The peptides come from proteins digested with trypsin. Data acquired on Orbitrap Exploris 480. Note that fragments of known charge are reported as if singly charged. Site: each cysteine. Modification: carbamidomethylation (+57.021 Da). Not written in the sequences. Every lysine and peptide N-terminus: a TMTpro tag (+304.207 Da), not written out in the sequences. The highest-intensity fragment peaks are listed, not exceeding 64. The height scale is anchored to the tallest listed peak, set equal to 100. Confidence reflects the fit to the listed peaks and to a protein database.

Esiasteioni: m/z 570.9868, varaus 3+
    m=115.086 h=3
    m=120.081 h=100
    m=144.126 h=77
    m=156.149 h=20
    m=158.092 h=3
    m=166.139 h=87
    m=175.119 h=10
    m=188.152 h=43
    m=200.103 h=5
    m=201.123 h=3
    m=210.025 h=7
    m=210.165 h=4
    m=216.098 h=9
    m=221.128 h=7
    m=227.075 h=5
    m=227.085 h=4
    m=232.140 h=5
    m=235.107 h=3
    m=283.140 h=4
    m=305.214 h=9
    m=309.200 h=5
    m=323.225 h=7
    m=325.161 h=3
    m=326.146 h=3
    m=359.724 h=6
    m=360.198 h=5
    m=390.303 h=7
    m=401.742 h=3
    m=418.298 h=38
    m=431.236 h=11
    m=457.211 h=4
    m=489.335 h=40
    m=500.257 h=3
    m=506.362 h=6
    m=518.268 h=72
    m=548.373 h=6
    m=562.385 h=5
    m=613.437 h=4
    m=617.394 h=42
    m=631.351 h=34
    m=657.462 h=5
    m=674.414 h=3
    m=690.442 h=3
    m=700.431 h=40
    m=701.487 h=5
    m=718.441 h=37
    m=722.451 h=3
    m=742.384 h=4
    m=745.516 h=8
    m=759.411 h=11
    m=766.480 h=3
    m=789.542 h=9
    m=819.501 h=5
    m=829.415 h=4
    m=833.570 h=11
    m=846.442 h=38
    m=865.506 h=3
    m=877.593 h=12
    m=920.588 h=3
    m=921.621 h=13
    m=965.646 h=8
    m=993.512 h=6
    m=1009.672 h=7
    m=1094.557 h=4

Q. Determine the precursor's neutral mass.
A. Take the m/z, subtract 1.00728, multiply what remains by 3, and you get 1709.939 Da.

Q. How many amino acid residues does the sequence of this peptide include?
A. A total of 13 residues.

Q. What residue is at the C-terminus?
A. R, arginine.

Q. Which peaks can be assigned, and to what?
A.
* 175.12 = y1+
* 232.14 = y2+
* 360.20 = y3+
* 431.24 = y4+
* 518.27 = y5+
* 631.35 = y6+
* 759.41 = y7+
* 846.44 = y8+
* 993.51 = y9+
* 1094.56 = y10+
* 418.30 = b1+
* 489.34 = b2+
* 617.39 = b3+
* 718.44 = b4+
* 865.51 = b5+
* 158.09 = y1-NH3+
* 500.26 = y5-H2O+
* 742.38 = y7-NH3+
* 829.42 = y8-NH3+
* 700.43 = b4-H2O+
* 390.30 = a1+
* 690.44 = a4+
* 200.10 = AQ internal
* 201.12 = LS internal
* 216.10 = SQ internal
* 235.11 = FS internal
* 120.08 = Imm-F
* 305.21 = intact tag

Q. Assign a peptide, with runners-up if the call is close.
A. {"IAQTFSQLSAQGR": 0.99}

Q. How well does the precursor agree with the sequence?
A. That is an error of 0.0 ppm, since the calculated m/z is 570.9868.